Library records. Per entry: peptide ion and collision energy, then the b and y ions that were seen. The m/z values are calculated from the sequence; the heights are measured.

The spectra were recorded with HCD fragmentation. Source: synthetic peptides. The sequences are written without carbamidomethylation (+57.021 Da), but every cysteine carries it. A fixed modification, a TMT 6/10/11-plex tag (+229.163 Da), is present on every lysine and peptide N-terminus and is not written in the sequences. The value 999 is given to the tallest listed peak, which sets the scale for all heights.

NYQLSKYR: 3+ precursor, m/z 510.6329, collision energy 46
175.119, 999 [y1] | 338.182, 140 [y2] | 344.213, 999 [b1] | 348.224, 20 [y3^2+] | 448.282, 30 [y5^2+]
507.276, 679 [b2] | 593.843, 40 [y7^2+] | 596.858, 20 [b6^2+] | 635.335, 549 [b3] | 678.390, 110 [b7^2+]
748.419, 150 [b4] | 782.472, 120 [y4] | 835.451, 150 [b5] | 895.556, 90 [y5] | 1023.615, 60 [y6]
1186.678, 40 [y7]

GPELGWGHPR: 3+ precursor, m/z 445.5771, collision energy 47
175.119, 320 [y1] | 205.119, 30 [y3^2+] | 233.630, 10 [y4^2+] | 272.172, 529 [y2] | 287.192, 999 [b1]
384.244, 90 [b2] | 409.231, 80 [y3] | 466.252, 370 [y4] | 513.287, 869 [b3] | 626.371, 90 [b4]
652.331, 60 [y5] | 683.393, 80 [b5] | 709.353, 100 [y6] | 822.437, 10 [y7]

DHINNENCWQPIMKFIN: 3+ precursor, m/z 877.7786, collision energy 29
133.061, 20 [y1] | 246.145, 20 [y2] | 345.197, 90 [b1] | 355.195, 50 [b4^2+] | 412.217, 120 [b5^2+]
476.738, 230 [b6^2+] | 482.256, 210 [b2] | 533.759, 450 [b7^2+] | 546.328, 170 [y7^2+] | 595.340, 230 [b3]
613.775, 779 [b8^2+] | 706.814, 210 [b9^2+] | 709.383, 140 [b4] | 750.471, 160 [y4] | 770.844, 270 [b10^2+]
823.426, 100 [b5] | 875.912, 30 [b12^2+] | 881.512, 220 [y5] | 952.469, 160 [b6] | 994.596, 70 [y6]
1066.511, 180 [b7] | 1091.648, 999 [y7] | 1120.061, 20 [b14^2+] | 1219.707, 90 [y8] | 1226.542, 90 [b8]
1412.621, 70 [b9] | 1540.680, 70 [b10]